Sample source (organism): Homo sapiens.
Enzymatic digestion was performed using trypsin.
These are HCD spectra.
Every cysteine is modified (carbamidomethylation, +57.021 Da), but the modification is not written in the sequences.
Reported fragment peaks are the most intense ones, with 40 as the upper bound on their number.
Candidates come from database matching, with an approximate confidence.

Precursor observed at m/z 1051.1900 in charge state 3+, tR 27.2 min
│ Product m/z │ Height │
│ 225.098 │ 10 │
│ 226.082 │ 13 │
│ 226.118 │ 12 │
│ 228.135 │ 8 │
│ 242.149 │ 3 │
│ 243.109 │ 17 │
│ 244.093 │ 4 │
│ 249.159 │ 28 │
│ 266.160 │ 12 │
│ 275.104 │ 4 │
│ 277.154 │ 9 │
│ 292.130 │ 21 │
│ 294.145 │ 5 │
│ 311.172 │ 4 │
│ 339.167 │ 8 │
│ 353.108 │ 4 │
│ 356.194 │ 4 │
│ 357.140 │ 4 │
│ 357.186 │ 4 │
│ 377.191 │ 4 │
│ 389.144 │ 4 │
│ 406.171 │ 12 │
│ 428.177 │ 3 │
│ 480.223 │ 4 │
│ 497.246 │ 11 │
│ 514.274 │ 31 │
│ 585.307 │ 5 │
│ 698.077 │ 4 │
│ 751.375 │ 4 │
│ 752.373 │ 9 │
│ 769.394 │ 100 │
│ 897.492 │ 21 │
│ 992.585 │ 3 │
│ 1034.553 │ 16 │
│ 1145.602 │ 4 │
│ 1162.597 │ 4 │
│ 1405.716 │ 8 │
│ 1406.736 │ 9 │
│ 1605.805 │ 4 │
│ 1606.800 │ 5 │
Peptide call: IYQNIQDGSLDLNAAESGVQHKPSAPQGGR via the M+1 peak
Certainty: 85%
Intensity explained: 80%
Backbone bonds with an ion: 9 of 29
Source protein: Ras-related protein Rab-14 (RAB14, P61106)
Position in protein: 172-201
Neutral mass: 3150.548 Da (M+1 peak)
Fragment assignments:
514.274	y5
585.307	y6 +A
769.394	y8 +PS
897.492	y9 +K
1034.553	y10 +H
1162.597	y11 +Q
1405.716	y14 +SGV
1605.805	y16 +AE
277.154	b2 +IY
497.246	y5-NH3
751.375	y8-H2O
752.373	y8-NH3
1145.602	y11-NH3
249.159	a2
226.118	int PQ
228.135	int NI
242.149	int IQ
243.109	int QN
244.093	int QD
266.160	int HK
292.130	int YQ
356.194	int QNI
406.171	int YQN
1606.800	y16 13C